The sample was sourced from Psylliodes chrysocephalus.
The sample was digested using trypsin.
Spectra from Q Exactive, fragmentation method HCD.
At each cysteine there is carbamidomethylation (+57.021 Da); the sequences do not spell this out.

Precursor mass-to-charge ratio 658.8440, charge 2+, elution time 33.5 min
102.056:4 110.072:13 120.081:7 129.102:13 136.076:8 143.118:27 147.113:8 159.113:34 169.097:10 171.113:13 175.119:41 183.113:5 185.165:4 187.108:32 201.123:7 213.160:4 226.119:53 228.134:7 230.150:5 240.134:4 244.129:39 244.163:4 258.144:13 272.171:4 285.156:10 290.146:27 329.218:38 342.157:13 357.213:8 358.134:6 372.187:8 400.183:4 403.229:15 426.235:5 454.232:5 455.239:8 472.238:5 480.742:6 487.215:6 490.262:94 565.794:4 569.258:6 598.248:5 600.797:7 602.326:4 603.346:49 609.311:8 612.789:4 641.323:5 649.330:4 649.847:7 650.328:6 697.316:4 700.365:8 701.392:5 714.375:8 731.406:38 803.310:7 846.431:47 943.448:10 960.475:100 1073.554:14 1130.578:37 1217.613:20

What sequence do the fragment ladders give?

Precursor record: m/z 658.8440 | charge 2+ | neutral mass 1315.673 Da.

Beginning at water plus a proton (19.018), read the y ions from the C-terminus:
y1 175.119: +156.101 = R
y2 290.146: +115.027 = D
y3 403.229: +113.083 = L/I
y4 490.262: +87.033 = S
y5 603.346: +113.084 = L/I
y6 731.406: +128.060 = Q
y7 846.431: +115.025 = D
y8 960.475: +114.044 = N
y9 1073.554: +113.079 = L/I
y10 1130.578: +57.024 = G
y11 1217.613: +87.035 = S
Intact peptide (MH+) less the final y ion: 99.07 = V

The b ions, taken from the N-terminus, build up from a proton (1.007):
b2 187.108: +186.101 = possibly S + V (order not shown)
b3 244.129: +57.021 = G
b4 357.213: +113.084 = L/I

Match = VSGLNDQISIDR, mass (calc.) = 1315.673 Da. The masses do not tell L from I, so that choice is not read from the ladders.

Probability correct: 99%
Assigned peaks: 960.475 is y8, 490.262 is y4, 226.119 is b3-H2O, 603.346 is y5, 846.431 is y7, 175.119 is y1, 244.129 is b3, 731.406 is y6, 329.218 is a4, 1130.578 is y10, 159.113 is a2, 187.108 is b2, 143.118 is internal-GL-CO, 290.146 is y2, 1217.613 is y11, 403.229 is y3, 1073.554 is y9, 258.144 is internal-SGL, 171.113 is internal-GL, 285.156 is internal-GLN, 169.097 is b2-H2O, 943.448 is y8-NH3, 714.375 is y6-NH3, 609.311 is y11++, 372.187 is internal-SGLN, 357.213 is b4, 228.134 is internal-LN, 201.123 is internal-IS, 600.797 is y11-NH3++, 358.134 is internal-NDQ, 480.742 is y8++, 569.258 is b6-NH3, 650.328 is p-NH3++, 454.232 is b5-NH3, 183.113 is internal-IS-H2O, 400.183 is internal-GLND, 565.794 is y10++, 240.134 is internal-SGL-H2O, 697.316 is b7-NH3